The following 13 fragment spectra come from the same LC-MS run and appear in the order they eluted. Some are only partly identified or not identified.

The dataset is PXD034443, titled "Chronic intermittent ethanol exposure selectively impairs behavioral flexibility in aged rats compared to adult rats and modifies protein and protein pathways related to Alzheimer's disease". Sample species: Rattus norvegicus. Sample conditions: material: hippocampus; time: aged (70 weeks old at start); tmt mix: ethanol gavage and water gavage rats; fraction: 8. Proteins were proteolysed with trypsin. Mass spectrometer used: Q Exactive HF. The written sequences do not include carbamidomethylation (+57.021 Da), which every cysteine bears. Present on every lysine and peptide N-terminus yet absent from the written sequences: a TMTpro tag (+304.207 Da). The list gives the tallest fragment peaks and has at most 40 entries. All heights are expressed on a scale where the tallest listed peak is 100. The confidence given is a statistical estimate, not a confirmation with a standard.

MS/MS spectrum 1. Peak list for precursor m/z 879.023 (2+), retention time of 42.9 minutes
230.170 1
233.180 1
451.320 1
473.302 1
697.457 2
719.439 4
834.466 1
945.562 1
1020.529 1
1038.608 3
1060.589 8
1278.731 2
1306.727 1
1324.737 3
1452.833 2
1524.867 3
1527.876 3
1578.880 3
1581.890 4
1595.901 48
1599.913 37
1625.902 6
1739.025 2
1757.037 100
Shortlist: {"KGEDFVK + a sodium ion in place of a proton (+21.982 Da) (site open)": "40%", "other": "60%"}
Fragment matches: 451.320 = y1, 697.457 = y3, 834.466 = y4, 1020.529 = y6, 1060.589 = b4, 1278.731 = a6, 1306.727 = b6, 1757.037 = prec

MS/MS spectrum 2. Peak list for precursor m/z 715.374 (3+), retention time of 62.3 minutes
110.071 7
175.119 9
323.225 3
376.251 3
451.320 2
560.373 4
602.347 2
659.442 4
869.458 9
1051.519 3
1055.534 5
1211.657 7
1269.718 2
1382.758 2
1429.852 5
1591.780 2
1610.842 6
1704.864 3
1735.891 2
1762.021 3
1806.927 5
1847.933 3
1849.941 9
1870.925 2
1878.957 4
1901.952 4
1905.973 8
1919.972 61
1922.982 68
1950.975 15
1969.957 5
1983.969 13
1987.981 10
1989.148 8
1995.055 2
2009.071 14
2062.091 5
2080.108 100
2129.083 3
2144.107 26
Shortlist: {"AIAVLTSGGDAQGM(+15.99)NAAVR and a sodium ion in place of a proton (+21.982 Da), position not fixed by the fragments": "40%", "other": "60%"}
Fragment matches: 175.119 = y1, 376.251 = b1, 560.373 = b3, 659.442 = b4, 869.458 = y9-CH4SO, 1211.657 = b10, 1591.780 = y17-CH4SO, 1704.864 = y18-CH4SO, 1735.891 = b16-CH4SO, 1806.927 = b17-CH4SO, 1870.925 = b17, 2144.107 = prec

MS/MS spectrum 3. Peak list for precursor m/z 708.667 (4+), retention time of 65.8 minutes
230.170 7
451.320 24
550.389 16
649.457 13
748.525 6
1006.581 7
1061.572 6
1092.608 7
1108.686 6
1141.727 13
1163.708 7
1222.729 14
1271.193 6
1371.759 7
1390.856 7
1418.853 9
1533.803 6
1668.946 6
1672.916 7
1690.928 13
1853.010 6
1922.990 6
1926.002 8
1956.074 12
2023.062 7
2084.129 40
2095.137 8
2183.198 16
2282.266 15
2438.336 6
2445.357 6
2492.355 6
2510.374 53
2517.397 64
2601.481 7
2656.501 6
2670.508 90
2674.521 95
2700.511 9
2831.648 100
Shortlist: no peptide assigned

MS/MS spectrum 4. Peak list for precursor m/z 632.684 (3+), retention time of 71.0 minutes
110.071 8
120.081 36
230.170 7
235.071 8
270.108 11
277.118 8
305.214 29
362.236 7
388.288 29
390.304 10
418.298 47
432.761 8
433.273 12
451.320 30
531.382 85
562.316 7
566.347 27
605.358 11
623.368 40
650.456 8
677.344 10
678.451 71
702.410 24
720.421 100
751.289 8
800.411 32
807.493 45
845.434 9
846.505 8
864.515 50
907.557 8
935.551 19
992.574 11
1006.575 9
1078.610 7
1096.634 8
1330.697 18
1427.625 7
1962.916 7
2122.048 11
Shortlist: {"LLFEGAGSN(-17.03)PGDK": "75%", "other": "25%"}
Fragment matches: 120.081 = imm(F), 270.108 = internal PGD, 277.118 = internal FE, 305.214 = intact tag, 390.304 = a1, 418.298 = b1, 451.320 = y1, 531.382 = b2, 566.347 = y2, 605.358 = y3-H2O, 623.368 = y3, 650.456 = a3, 678.451 = b3, 702.410 = y4-H2O, 720.421 = y4, 800.411 = y5-NH3, 807.493 = b4, 846.505 = b5-H2O, 864.515 = b5, 907.557 = a6, 935.551 = b6, 992.574 = b7, 1330.697 = b11

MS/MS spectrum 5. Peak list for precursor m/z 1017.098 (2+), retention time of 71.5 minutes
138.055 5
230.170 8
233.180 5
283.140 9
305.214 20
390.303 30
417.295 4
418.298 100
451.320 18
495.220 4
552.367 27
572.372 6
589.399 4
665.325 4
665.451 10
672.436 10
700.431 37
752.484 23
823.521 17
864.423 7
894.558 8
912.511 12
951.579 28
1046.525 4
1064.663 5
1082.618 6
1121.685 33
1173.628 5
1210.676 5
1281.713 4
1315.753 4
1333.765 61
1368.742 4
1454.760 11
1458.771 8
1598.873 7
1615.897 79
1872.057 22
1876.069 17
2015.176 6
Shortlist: {"LPGQPN(+0.98)GLGAASITK": "99%"}
Formula: C78[13C]14H155N19[15N]4O27
Theoretical neutral mass: 2032.1814 Da
Bonds covered: 12 of 14
Order taken from the database: P2-G3, P5-N6
Fragment matches: 283.140 = internal PGQ, 305.214 = intact tag, 390.303 = a1, 418.298 = b1, 451.320 = y1, 495.220 = internal PGQPN(+0.98), 552.367 = y2, 572.372 = b3, 665.451 = y3, 672.436 = a4, 700.431 = b4, 752.484 = y4, 823.521 = y5, 894.558 = y6, 912.511 = b6, 951.579 = y7, 1064.663 = y8, 1082.618 = b8, 1121.685 = y9, 1210.676 = b10, 1281.713 = b11, 1315.753 = y11-H2O, 1333.765 = y11, 1368.742 = b12, 1598.873 = y14-NH3, 1615.897 = y14

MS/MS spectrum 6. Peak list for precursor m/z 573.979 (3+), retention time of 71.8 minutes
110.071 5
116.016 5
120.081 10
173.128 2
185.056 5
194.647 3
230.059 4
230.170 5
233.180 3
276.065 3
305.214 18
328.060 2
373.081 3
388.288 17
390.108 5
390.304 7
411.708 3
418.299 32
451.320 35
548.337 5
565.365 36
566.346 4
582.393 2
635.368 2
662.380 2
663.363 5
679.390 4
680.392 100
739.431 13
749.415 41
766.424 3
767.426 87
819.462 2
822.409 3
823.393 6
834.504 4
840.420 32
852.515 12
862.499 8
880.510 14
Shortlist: {"LFDSICNN(+0.98)K": "95%"}
Formula: C63[13C]14H124N14[15N]4O23S
Theoretical neutral mass: 1718.9159 Da
Bonds covered: 7 of 8
Order taken from the database: C6-N7
Fragment matches: 120.081 = imm(F), 305.214 = intact tag, 390.108 = internal CNN(+0.98), 390.304 = a1, 418.299 = b1, 451.320 = y1, 548.337 = y2-H2O, 565.365 = b2, 566.346 = y2, 662.380 = b3-H2O, 663.363 = y3-NH3, 680.392 = b3, 739.431 = a4, 749.415 = b4-H2O, 767.426 = b4, 822.409 = y4-H2O, 823.393 = y4-NH3, 840.420 = y4, 852.515 = a5, 862.499 = b5-H2O, 880.510 = b5

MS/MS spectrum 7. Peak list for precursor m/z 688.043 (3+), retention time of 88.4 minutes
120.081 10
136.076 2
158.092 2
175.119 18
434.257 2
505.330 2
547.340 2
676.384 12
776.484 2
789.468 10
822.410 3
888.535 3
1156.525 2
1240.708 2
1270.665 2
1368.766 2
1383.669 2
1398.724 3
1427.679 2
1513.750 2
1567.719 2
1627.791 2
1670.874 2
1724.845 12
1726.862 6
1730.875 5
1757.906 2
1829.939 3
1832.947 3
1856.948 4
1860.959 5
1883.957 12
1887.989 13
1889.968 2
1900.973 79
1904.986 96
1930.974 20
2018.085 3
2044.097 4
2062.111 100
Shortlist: {"SILGTLTVEQIYQDR with a sodium ion in place of a proton (+21.982 Da); the site is not settled": "40%", "other": "60%"}
Fragment matches: 136.076 = imm(Y), 158.092 = y1-NH3, 175.119 = y1, 505.330 = b2, 776.484 = b5, 822.410 = y6, 1156.525 = y9-NH3, 1240.708 = b9, 1368.766 = b10, 1427.679 = y12-NH3, 1670.874 = y14, 1887.989 = b14, 2062.111 = prec

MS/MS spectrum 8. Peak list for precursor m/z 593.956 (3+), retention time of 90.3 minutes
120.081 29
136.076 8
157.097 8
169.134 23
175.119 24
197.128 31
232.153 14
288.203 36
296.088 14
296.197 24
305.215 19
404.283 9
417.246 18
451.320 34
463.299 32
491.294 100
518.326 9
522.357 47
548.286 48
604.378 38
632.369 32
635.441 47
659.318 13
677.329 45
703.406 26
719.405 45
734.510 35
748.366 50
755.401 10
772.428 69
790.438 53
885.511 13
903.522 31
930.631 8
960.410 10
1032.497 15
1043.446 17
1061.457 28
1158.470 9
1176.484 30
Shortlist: {"WLDESD(-18.01)AEMELR": "35%", "WLDES(-18.01)DAEMELR": "25%", "WLDE(-18.01)SDAEMELR": "25%"}
Fragment matches, taking the likeliest candidate: 175.119 = y1, 288.203 = y2, 305.215 = intact tag, 417.246 = y3, 463.299 = a1, 491.294 = b1, 548.286 = y4, 604.378 = b2, 659.318 = y5-H2O, 677.329 = y5, 719.405 = b3, 748.366 = y6, 1032.497 = b6, 1043.446 = y9-H2O, 1061.457 = y9, 1158.470 = y10-H2O, 1176.484 = y10

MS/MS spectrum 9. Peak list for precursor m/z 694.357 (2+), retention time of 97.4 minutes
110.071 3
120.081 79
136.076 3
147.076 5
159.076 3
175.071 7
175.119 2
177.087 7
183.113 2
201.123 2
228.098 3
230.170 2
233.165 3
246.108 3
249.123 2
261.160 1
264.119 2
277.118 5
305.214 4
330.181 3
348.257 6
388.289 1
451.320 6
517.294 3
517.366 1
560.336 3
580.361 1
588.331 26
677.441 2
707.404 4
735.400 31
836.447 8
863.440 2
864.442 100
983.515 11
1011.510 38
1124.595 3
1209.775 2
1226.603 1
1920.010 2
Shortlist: {"ET(-18.01)AFEFLSSA": "55%", "E(-18.01)TAFEFLSSA": "30%"}
Fragment matches, taking the likeliest candidate: 120.081 = imm(F), 147.076 = internal SS-CO, 159.076 = y2-H2O, 175.071 = internal SS, 177.087 = y2, 183.113 = internal LS-H2O, 201.123 = internal LS, 233.165 = internal FL-CO, 246.108 = y3-H2O, 249.123 = internal FE-CO, 261.160 = internal FL, 264.119 = y3, 277.118 = internal FE, 305.214 = intact tag, 517.294 = b2, 560.336 = a3, 588.331 = b3, 707.404 = a4, 735.400 = b4, 836.447 = a5, 864.442 = b5, 983.515 = a6, 1011.510 = b6, 1124.595 = b7

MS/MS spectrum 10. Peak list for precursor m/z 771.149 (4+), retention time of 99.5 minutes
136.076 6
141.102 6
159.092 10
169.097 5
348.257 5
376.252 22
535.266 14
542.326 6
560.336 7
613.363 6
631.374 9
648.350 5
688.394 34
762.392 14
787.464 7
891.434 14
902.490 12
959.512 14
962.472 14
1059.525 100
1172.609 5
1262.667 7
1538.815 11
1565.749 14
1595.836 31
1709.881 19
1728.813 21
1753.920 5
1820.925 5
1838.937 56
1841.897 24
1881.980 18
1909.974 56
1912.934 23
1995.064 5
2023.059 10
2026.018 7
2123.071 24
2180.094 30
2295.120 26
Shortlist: unassigned

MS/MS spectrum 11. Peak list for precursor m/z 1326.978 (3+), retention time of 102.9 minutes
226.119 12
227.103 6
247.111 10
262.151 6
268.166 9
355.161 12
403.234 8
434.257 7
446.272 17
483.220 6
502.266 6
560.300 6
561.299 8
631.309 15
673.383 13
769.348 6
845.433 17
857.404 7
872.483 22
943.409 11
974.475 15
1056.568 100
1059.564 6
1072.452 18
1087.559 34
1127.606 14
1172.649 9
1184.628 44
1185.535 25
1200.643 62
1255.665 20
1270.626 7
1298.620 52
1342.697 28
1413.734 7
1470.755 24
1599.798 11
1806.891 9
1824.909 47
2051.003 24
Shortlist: {"EGS(+79.97)LGDELLPLGYAEPEPQEGASAGAPSPTLDLASR": "95%"}
Formula: C163[13C]7H270N41[15N]2O64P
Theoretical neutral mass: 3977.9108 Da
Bonds covered: 19 of 35
Order taken from the database: G2-D6, P10-E15, P16-E17, P18-Q19, P27-S28, P29-L31, L33-A34, S35-R36
Fragment matches: 226.119 = internal PQ, 227.103 = internal EP, 262.151 = y2, 268.166 = internal PLG, 355.161 = internal EPQ, 434.257 = b1, 446.272 = y4, 483.220 = internal PQEGA, 502.266 = internal PLGYA, 560.300 = b3-H3PO4, 561.299 = y5, 631.309 = internal PLGYAE, 673.383 = b4-H3PO4, 845.433 = b6-H3PO4, 872.483 = y8, 943.409 = b6, 974.475 = b7-H3PO4, 1056.568 = y10, 1072.452 = b7, 1087.559 = b8-H3PO4, 1127.606 = y11, 1184.628 = y12, 1185.535 = b8, 1200.643 = b9-H3PO4, 1255.665 = y13, 1270.626 = a9, 1298.620 = b9, 1342.697 = y14, 1413.734 = y15, 1470.755 = y16, 1599.798 = y17, 1806.891 = y19-H2O, 1824.909 = y19, 2051.003 = y21

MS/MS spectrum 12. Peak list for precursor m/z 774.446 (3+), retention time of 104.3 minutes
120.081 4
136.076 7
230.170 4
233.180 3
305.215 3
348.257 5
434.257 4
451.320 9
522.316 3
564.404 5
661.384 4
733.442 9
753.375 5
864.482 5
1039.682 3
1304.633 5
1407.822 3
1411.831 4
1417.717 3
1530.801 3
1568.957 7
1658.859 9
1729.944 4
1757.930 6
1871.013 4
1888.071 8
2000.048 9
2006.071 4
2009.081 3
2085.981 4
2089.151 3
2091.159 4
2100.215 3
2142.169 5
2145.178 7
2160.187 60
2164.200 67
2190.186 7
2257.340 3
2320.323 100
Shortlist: {"EFGDSLSLEILQVIK + a sodium ion in place of a proton (+21.982 Da) (site open)": "90%"}
Fragment matches: 120.081 = imm(F), 305.215 = intact tag, 434.257 = b1, 451.320 = y1, 564.404 = y2, 753.375 = b4, 1304.633 = b9, 1417.717 = b10, 1530.801 = b11, 1568.957 = y11, 1658.859 = b12, 1757.930 = b13, 1871.013 = b14, 1888.071 = y14

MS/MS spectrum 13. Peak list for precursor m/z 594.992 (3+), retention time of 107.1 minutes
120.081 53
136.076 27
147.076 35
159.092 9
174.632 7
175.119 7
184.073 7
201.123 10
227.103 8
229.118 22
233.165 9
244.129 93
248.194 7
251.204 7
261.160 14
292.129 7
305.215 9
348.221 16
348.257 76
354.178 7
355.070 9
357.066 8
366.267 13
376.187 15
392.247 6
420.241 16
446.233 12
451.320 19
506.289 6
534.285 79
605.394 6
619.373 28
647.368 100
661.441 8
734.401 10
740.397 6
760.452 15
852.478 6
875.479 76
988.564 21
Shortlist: {"DNIIDLFLYQPQ": "99%"}
Formula: C77[13C]7H128N16[15N]2O24
Theoretical neutral mass: 1781.9524 Da
Bonds covered: 8 of 11
Cleavage: one end was not made by the enzyme
Order taken from the database: F7-Q10
Fragment matches: 120.081 = imm(F), 136.076 = imm(Y), 147.076 = y1, 201.123 = internal ID-CO, 227.103 = y2-NH3, 229.118 = internal ID, 233.165 = internal LF-CO, 244.129 = y2, 261.160 = internal LF, 292.129 = internal YQ, 305.215 = intact tag, 354.178 = y3-H2O, 376.187 = internal DLF, 392.247 = a1, 420.241 = b1, 506.289 = a2, 534.285 = b2, 619.373 = a3, 647.368 = b3, 760.452 = b4, 875.479 = b5, 988.564 = b6